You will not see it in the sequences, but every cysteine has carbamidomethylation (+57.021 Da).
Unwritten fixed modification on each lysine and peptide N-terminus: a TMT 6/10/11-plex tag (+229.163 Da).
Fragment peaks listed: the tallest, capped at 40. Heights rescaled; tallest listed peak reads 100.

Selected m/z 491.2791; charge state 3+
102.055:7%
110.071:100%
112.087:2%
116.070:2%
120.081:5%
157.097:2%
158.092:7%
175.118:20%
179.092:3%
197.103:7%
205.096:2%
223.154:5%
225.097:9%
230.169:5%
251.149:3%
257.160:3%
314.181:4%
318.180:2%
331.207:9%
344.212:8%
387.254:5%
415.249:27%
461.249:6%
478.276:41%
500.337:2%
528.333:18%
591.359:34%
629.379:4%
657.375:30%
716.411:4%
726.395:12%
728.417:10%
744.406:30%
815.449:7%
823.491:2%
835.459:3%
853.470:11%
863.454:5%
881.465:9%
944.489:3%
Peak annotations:
175.118	y1
331.207	y3
478.276	y4
591.359	y5
728.417	y6
815.449	y7
944.489	y8
344.212	b1
415.249	b2
528.333	b3
657.375	b4
744.406	b5
881.465	b6
158.092	y1-NH3
257.160	y2-NH3
314.181	y3-NH3
461.249	y4-NH3
726.395	b5-H2O
863.454	b6-H2O
387.254	a2
500.337	a3
629.379	a4
716.411	a5
853.470	a6
157.097	int(GV)
197.103	int(SH-CO)
205.096	int(FG)
223.154	int(HI-CO)
225.097	int(SH)
251.149	int(HI)
318.180	int(IFG)
102.055	imm E
110.071	imm H
112.087	imm R-NH3
120.081	imm F
230.169	intact tag
Plausible peptides:
1. NALESHIFGVR, probability 99%
Modified residues: only the fixed ones
Chemical formula: C63[13C]4H107N18[15N]O18
Calculated monoisotopic mass: 1470.8146 Da
Error: +0.6 ppm
Bond coverage: 9 of 10
Protein: Hypoxia up-regulated protein 1 (NEMVEDRAFT_v1g172038, A7SM46)
Residues: 752-762
Taxon: Nematostella vectensis
Order not fixed by the main ion series: G9-V10

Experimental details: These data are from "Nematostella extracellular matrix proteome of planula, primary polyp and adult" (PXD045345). The sample was prepared from Nematostella vectensis. Sample details: material: decellularized mesoglea (extracellular matrix). The proteins had been digested by trypsin. Note that the instrument was Q Exactive.